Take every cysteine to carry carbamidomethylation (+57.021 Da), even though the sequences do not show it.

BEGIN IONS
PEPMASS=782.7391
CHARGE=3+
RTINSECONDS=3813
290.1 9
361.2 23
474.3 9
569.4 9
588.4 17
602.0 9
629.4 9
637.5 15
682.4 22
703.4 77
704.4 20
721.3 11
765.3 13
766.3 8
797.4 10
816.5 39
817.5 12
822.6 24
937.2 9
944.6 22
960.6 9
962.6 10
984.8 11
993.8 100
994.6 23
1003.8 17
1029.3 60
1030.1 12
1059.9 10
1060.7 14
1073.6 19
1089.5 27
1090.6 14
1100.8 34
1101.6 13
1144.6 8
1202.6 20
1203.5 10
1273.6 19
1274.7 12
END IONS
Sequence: LNLLDLDYELAEQLDNIAE[Methyl]K
Confidence: good, 90%
Also possible: none in contention
PTMs: methylation on E19; Chemical formula: C104H168N24O37; Explained intensity: 86%; Backbone bonds with an ion: 17 of 19; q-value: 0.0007; Protein's organism: Homo sapiens; Neutral mass: 2345.195 Da
What each peak is: 993.8 (b17^2+) | 703.4 (y6) | 1029.3 (b18^2+) | 816.5 (y7) | 1100.8 (b19^2+) | 1089.5 (b9) | 822.6 (b14^2+) | 361.2 (y3) | 682.4 (b6) | 944.6 (y8) | 704.4 (y6 M+1) | 1202.6 (b10) | 1273.6 (b11) | 1073.6 (y9) | 1003.8 (y17^2+) | 588.4 (y5) | 637.5 (b11^2+) | 1090.6 (b9 M+1) | 817.5 (y7 M+1) | 1274.7 (b11 M+1) | 797.4 (b7) | 1059.9 (y18^2+) | 1203.5 (b10 M+1) | 602.0 (b10^2+) | 960.6 (b8) | 629.4 (y11^2+) | 474.3 (y4) | 569.4 (b5) | 937.2 (b16^2+) | 290.1 (y2) | 1144.6 (y10)

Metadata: Species of origin: Homo sapiens. Conditions of this sample: clinical group: herniated disc. enzyme=trypsin. Acquisition: CID on LTQ Orbitrap Velos. Low-resolution MS/MS; allow 0.5 m/z on fragment masses.